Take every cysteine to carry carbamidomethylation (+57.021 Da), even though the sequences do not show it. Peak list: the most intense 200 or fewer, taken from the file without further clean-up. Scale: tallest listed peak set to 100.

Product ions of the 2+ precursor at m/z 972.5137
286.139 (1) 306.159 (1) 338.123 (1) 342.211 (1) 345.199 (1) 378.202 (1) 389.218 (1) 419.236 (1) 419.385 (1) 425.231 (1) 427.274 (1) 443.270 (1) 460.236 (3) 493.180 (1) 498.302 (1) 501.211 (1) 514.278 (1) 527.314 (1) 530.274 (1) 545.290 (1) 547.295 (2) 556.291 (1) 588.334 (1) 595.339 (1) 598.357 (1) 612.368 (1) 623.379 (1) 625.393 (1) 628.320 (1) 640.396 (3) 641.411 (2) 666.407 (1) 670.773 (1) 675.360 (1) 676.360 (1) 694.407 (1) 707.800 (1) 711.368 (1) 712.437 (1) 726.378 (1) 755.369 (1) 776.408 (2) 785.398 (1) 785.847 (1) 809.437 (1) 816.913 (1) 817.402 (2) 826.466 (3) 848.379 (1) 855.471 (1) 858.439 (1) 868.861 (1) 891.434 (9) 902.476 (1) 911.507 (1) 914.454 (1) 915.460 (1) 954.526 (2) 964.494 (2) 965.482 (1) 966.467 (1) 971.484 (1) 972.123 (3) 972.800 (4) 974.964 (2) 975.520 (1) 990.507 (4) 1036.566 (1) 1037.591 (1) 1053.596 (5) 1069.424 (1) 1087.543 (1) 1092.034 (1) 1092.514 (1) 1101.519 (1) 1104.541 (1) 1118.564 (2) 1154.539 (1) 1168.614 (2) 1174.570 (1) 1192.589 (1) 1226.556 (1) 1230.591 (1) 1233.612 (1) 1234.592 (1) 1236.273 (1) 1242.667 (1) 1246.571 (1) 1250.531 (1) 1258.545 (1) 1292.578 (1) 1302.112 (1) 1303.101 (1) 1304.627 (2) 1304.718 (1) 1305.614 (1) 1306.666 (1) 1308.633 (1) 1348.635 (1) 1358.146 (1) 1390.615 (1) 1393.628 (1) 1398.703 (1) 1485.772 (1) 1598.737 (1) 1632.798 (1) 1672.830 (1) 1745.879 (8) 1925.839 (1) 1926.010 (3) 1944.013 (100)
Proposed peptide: VVLNK[hydroxyisobutyryl]ADQVDTQQLMR
How sure: highly likely, 85%
Chemical formula: C82H142N24O28S | Calculated monoisotopic mass: 1943.0146 Da | Precursor mass error: -0.9 ppm | Explained intensity: 66% | Bonds covered: 11 of 15 | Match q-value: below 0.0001 | Species: Mus musculus | Neutral mass: 1943.013 Da
Fragment annotation:
| m/z | ion |
|---|---|
| 306.159 | y2+ |
| 419.236 | y3+ |
| 530.274 | y4-NH3+ |
| 547.295 | y4+ |
| 623.379 | b5-NH3+ |
| 640.396 | b5+ |
| 675.360 | y5+ |
| 694.407 | b6-NH3+ |
| 776.408 | y6+ |
| 809.437 | b7-NH3+ |
| 816.913 | y13++ |
| 826.466 | b7+ |
| 891.434 | y7+ |
| 914.454 | y15-NH3++ |
| 954.526 | b8+ |
| 990.507 | y8+ |
| 1036.566 | b9-NH3+ |
| 1053.596 | b9+ |
| 1101.519 | y9-NH3+ |
| 1118.564 | y9+ |
| 1168.614 | b10+ |
| 1304.627 | y11+ |
| 1632.798 | y13+ |
| 1745.879 | y14+ |
| 1944.013 | parent+ |

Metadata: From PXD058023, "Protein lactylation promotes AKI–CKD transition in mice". The origin of the sample is Mus musculus. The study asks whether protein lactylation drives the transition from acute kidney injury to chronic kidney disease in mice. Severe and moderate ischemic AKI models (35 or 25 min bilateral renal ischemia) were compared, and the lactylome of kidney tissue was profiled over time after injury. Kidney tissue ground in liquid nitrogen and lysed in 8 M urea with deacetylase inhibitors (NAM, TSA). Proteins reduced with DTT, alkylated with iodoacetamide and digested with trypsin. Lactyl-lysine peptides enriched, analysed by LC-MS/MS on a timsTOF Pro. The proteins were cleaved with trypsin. Measurements were performed with timsTOF Pro as the instrument. Fragments with a clear isotope pattern were recalculated as singly charged ions.